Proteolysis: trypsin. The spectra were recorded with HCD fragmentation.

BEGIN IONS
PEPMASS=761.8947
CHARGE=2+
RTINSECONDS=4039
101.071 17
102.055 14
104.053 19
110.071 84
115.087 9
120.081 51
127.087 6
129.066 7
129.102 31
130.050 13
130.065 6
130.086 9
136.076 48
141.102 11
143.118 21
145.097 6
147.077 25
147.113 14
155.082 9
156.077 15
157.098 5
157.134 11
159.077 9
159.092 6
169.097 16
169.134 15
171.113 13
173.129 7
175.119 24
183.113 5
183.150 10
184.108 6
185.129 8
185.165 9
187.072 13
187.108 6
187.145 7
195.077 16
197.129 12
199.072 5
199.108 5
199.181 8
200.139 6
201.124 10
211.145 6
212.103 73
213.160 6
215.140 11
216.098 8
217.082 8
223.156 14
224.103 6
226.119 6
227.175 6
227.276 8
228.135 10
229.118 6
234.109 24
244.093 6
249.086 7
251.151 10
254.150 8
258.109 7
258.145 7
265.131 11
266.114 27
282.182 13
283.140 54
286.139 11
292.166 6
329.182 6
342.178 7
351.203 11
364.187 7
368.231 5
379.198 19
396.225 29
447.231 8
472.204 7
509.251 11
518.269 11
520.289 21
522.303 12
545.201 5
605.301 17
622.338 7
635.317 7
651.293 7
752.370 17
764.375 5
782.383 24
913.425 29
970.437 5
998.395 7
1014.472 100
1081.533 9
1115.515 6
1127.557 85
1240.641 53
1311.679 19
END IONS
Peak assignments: [(364.187, "y_3"), (520.289, "y_4"), (635.317, "y_5"), (782.383, "y_6"), (913.425, "y_7"), (1014.472, "y_8"), (1127.557, "y_9"), (1240.641, "y_10"), (1311.679, "y_11"), (212.103, "b_2"), (283.140, "b_3"), (396.225, "b_4"), (764.375, "y_6-H2O"), (195.077, "b_2-NH3"), (265.131, "b_3-H2O"), (266.114, "b_3-NH3"), (379.198, "b_4-NH3"), (184.108, "a_2"), (368.231, "a_4"), (141.102, "internal PA-CO"), (157.134, "internal AL-CO"), (169.097, "internal PA"), (171.113, "internal PT-CO"), (185.129, "internal AL"), (187.145, "internal IT-CO"), (197.129, "internal IT-H2O"), (199.108, "internal PT"), (199.181, "internal LI-CO"), (215.140, "internal IT"), (227.175, "internal LI"), (282.182, "internal PAL"), (104.053, "M immonium"), (120.081, "F immonium")]
Likeliest peptide: NPALITMFDRPTF [very strong, 99%]
Chemical formula: C70H107N17O19S
Calculated monoisotopic mass: 1521.7650 Da
Measured neutral mass: 1521.775 Da